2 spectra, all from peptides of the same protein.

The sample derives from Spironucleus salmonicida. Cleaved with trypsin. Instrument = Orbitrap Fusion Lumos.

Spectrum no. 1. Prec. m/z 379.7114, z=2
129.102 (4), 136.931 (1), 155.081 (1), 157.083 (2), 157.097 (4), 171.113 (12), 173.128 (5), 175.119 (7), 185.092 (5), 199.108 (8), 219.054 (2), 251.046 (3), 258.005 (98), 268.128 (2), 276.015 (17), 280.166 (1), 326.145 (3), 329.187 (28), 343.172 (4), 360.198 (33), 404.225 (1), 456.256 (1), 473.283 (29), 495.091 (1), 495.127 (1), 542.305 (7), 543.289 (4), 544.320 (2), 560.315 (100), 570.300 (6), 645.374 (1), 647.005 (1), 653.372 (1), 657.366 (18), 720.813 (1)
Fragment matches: y1 +R (175.12) | y3 +GQ (360.20) | y4 +L (473.28) | y5 +S (560.32) | y6 +P (657.37) | y6++ (329.19) | b2 +TP (199.11) | y3-NH3 (343.17) | y4-NH3 (456.26) | y5-H2O (542.31) | y5-NH3 (543.29) | b3-H2O (268.13) | a2 (171.11) | internal-PS-CO (157.10) | internal-PS (185.09)
Proposed peptide: TPSLGQR
How sure: firm, 99%

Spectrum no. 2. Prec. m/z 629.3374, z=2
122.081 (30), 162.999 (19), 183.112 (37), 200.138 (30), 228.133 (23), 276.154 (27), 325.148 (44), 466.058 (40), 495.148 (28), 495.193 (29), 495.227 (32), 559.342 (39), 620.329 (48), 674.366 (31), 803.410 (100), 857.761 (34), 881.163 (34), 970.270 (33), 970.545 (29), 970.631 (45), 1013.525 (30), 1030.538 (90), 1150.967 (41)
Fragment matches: y2 +EK (276.15) | y5 +LAV (559.34) | y6 +D (674.37) | y7 +E (803.41) | y9 +NL (1030.54) | b2 +QV (228.13) | b3-NH3 (325.15) | a2 (200.14) | parent-H2O++ (620.33)
Proposed peptide: QVNLEDLAVEK
How sure: firm, 99%

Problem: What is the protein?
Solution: Uncharacterized protein (SS50377_13498, V6LZX8).

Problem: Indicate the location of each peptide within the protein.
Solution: QVNLEDLAVEK (71-81), TPSLGQR (381-387).

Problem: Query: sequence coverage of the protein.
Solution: 18 of 404 residues; coverage 4%.